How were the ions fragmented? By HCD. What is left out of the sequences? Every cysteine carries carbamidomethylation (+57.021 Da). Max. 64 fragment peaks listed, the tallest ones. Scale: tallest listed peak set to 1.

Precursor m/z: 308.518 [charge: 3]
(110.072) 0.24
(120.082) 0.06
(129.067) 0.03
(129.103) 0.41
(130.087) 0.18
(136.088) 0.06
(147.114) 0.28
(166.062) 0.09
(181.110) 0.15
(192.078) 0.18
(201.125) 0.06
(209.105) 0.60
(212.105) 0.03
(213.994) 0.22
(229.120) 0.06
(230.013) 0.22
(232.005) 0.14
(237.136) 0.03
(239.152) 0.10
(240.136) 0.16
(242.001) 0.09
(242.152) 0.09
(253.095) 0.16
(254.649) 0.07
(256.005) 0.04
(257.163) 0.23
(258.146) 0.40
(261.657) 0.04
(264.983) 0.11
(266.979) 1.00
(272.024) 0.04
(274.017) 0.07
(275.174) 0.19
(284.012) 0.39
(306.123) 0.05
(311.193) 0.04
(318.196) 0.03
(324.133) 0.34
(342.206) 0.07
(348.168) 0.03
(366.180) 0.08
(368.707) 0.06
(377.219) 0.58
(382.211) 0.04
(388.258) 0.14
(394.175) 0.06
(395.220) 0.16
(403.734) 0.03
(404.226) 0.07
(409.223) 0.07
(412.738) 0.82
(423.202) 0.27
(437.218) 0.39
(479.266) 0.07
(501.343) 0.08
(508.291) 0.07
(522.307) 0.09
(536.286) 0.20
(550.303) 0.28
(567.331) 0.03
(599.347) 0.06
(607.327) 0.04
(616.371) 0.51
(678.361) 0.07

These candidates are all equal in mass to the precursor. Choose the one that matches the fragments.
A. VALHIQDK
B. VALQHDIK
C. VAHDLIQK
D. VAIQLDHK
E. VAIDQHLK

Selected: C, VAHDLIQK. Series b and y, matched ions: 3 for A, 3 for B, 10 for C, 3 for D and 3 for E.

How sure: 0.99
Fragment assignments: imm(H) (110.072); y_1-H2O (129.103); y_1-NH3 (130.087); y_1 (147.114); b_4 2+ (212.105); y_2-H2O (257.163); y_2-NH3 (258.146); y_2 (275.174); AHD internal (324.133); DLI internal (342.206); HDL internal (366.180); y_6-NH3 2+ (368.707); y_6 2+ (377.219); y_3 (388.258); y_7-H2O 2+ (403.734); y_7-NH3 2+ (404.226); y_7 2+ (412.738); b_4 (423.202); AHDL internal (437.218); HDLI internal (479.266); y_4 (501.343); a_5 (508.291); b_5 (536.286); y_5-NH3 (599.347); y_5 (616.371)